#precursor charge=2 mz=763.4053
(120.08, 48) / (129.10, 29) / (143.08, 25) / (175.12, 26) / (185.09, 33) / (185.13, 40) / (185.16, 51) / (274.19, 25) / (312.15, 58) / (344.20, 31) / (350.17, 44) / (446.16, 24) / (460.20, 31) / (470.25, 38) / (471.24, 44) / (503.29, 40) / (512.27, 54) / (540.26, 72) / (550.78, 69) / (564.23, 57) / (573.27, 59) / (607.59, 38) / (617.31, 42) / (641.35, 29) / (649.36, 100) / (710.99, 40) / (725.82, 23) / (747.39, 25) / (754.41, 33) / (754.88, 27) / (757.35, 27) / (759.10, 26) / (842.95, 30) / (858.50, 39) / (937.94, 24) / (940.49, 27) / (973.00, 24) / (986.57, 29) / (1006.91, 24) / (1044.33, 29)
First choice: DLPDVQELITQVR
Probability correct: 90%
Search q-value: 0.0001; Protein: Signal recognition particle subunit SRP68 (SRP68, Q9UHB9); Position in protein: 509-521; Taxon: Homo sapiens; Measured neutral mass: 1524.796 Da; Residues whose order the peaks leave open: D1-L2, P3-V5, E7-I9, T10-Q11
Identified fragments:
(120.08, 48) = n/a / (129.10, 29) = n/a / (143.08, 25) = n/a / (175.12, 26) = y1 / (185.09, 33) = n/a / (185.13, 40) = n/a / (185.16, 51) = n/a / (274.19, 25) = y2 / (312.15, 58) = internal-PDV / (344.20, 31) = n/a / (350.17, 44) = n/a / (446.16, 24) = n/a / (460.20, 31) = n/a / (470.25, 38) = n/a / (471.24, 44) = n/a / (503.29, 40) = y4 / (512.27, 54) = n/a / (540.26, 72) = b5 / (550.78, 69) = n/a / (564.23, 57) = n/a / (573.27, 59) = n/a / (607.59, 38) = n/a / (617.31, 42) = n/a / (641.35, 29) = n/a / (649.36, 100) = y11++ / (710.99, 40) = n/a / (725.82, 23) = n/a / (747.39, 25) = n/a / (754.41, 33) = precursor-H2O++ / (754.88, 27) = n/a / (757.35, 27) = n/a / (759.10, 26) = n/a / (842.95, 30) = n/a / (858.50, 39) = y7 / (937.94, 24) = n/a / (940.49, 27) = n/a / (973.00, 24) = n/a / (986.57, 29) = y8 / (1006.91, 24) = n/a / (1044.33, 29) = n/a

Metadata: The specimen is from Homo sapiens. Proteomic effects of CRISPR/Cas9-mediated POR knockdown in the human hepatic cell line HepaRG were studied. Two independent POR knockdown lines were compared with a vector control line using label-free LC-MS/MS, with three biological replicates each. Experimental condition: strain: HepaRG; material: differentiated HepaRG cells. Digestion of the proteins employed trypsin. The data come from 6550 iFunnel Q-TOF LC/MS.